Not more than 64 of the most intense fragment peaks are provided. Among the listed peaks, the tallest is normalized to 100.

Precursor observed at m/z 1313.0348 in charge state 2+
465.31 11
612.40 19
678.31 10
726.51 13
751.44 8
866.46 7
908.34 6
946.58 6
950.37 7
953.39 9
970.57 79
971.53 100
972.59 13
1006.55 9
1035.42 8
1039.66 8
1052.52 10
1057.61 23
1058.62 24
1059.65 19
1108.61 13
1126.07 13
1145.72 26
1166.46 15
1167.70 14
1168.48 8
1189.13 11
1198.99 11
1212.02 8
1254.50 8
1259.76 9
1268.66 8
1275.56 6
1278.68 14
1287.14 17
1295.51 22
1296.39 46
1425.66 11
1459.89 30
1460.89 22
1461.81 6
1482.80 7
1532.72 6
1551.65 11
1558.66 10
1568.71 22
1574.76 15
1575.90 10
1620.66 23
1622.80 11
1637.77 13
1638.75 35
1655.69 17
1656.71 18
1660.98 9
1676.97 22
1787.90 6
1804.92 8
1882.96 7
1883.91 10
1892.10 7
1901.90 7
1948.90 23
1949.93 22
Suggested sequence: DDGSSSEGSQTDGSGNSSPFNFNFGK
ID confidence: fairly high
Alternatives: n/a
Mods: none
Monoisotopic mass: 2624.0535 Da
Matched intensity: 41%
Cleavages seen: 10 of 25
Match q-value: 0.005
Annotation: y4 465.31, y5 612.40, b7 678.31, y6 726.51, b10 950.37, y8 970.57, y9-H2O 1039.66, y9 1057.61, y22^2 1126.07, b12 1166.46, y24-H2O^2 1189.13, y14 1459.89, y14 13C 1460.89, b17-NH3 1551.65, b17 1568.71, y15 1574.76, y15 13C 1575.90, b18-H2O 1637.77, b18-NH3 1638.75, b18 1655.69, b18 13C 1656.71, b20-NH3 1882.96, b20-NH3 13C 1883.91

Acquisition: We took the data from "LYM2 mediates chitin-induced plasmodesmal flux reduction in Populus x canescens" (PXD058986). The sample originates from Populus tremula x Populus alba. Experimental condition: strain: INRA 717-1B4; material: leaf; extract: chitin bead affinity pull-down, SDS-PAGE gel slice in-gel tryptic digest. Protease for the digest: trypsin. Spectra were acquired on LTQ Orbitrap Velos. Fragment masses are of low resolution, good to about 0.5 m/z.